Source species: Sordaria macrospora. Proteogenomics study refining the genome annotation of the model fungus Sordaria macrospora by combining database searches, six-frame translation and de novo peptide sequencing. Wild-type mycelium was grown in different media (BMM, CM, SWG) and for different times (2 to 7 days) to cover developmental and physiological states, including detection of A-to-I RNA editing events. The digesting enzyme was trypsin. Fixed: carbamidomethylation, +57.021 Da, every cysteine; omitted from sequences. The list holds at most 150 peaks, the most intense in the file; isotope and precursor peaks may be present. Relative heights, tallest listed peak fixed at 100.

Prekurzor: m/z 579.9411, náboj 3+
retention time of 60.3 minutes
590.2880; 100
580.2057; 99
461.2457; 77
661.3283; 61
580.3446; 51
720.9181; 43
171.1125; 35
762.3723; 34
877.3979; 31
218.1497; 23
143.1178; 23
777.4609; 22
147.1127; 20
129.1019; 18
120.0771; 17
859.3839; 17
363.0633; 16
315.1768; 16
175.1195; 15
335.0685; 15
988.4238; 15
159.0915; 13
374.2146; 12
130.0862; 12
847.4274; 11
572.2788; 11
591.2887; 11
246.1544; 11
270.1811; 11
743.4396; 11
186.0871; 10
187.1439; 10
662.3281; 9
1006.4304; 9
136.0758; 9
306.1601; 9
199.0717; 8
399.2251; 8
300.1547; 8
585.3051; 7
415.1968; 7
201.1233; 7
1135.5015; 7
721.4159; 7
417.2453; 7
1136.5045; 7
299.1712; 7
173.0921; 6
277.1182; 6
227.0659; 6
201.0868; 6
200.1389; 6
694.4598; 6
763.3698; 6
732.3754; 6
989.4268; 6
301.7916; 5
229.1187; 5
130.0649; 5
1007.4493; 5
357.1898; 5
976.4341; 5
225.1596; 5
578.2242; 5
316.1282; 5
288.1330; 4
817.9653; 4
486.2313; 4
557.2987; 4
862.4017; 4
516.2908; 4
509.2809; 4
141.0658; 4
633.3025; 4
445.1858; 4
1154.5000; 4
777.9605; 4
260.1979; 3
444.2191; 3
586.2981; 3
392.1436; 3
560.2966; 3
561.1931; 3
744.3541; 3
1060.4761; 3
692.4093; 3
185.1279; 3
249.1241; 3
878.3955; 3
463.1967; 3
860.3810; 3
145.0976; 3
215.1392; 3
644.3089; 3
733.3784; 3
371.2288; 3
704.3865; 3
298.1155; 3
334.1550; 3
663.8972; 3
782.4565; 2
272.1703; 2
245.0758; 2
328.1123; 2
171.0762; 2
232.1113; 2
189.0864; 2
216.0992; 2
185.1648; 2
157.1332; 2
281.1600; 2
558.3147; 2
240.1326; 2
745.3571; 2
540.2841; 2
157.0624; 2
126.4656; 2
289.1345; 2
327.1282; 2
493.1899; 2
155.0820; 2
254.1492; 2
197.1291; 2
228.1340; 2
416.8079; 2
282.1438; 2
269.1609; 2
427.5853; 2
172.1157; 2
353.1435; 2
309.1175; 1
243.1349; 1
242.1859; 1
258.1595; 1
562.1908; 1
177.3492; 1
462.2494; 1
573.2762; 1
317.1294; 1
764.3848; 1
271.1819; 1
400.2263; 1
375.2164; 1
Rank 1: VAVEWFEDTAESQAR
Estimated probability: 99%
Modifications: none; Molecular formula: C76H112N20O27; Calculated monoisotopic mass: 1736.8006 Da; Precursor mass error: +0.5 ppm; Intensity explained: 54%; Cleavages seen: 13 of 14; Organism: Sordaria macrospora; Measured neutral mass: 1736.801 Da; Residues whose order the peaks leave open: V1-A2
Peak identities: 590.2880 (y5); 461.2457 (y4); 661.3283 (y6); 171.1125 (b2); 762.3723 (y7); 877.3979 (y8); 143.1178 (a2); 859.3839 (y8-H2O); 175.1195 (y1); 988.4238 (y9-H2O); 159.0915 (immonium W); 374.2146 (y3); 572.2788 (y5-H2O); 591.2887 (y5 M+1); 246.1544 (y2); 270.1811 (b3); 662.3281 (y6 M+1); 1006.4304 (y9); 306.1601 (int(WF-CO)); 399.2251 (b4); 300.1547 (int(AVE)); 585.3051 (b5); 415.1968 (int(VEW)); 201.1233 (int(VE-CO)); 1135.5015 (y10-H2O); 1136.5045 (y10-H2O M+1); 173.0921 (int(TA)); 277.1182 (int(FE)); 227.0659 (int(ED-H2O)); 201.0868 (int(AE)); 763.3698 (y7 M+1); 732.3754 (b6); 989.4268 (y9-H2O M+1); 229.1187 (int(VE)); 357.1898 (y3-NH3); 976.4341 (b8); 578.2242 (int(WFED)); 316.1282 (int(EW)); 288.1330 (int(EW-CO)); 486.2313 (int(AVEW)); 445.1858 (int(EWF-H2O)); 444.2191 (y4-NH3); 392.1436 (int(FED)); 744.3541 (y7-H2O); 249.1241 (int(FE-CO)); 878.3955 (y8 M+1); 463.1967 (int(EWF)); 860.3810 (y8-H2O M+1); 145.0976 (int(TA-CO)); 644.3089 (y6-NH3); 733.3784 (b6 M+1); 371.2288 (a4); 298.1155 (int(EW-H2O)); 334.1550 (int(WF)); 245.0758 (int(ED)); 216.0992 (int(SQ)); 745.3571 (y7-H2O M+1); 289.1345 (int(EW-CO) M+1); 493.1899 (int(FEDT)); 155.0820 (int(TA-H2O)); 282.1438 (int(AVE-H2O)); 172.1157 (b2 M+1); 242.1859 (a3); 462.2494 (y4 M+1); 317.1294 (int(EW) M+1); 271.1819 (b3 M+1); 400.2263 (b4 M+1); 375.2164 (y3 M+1)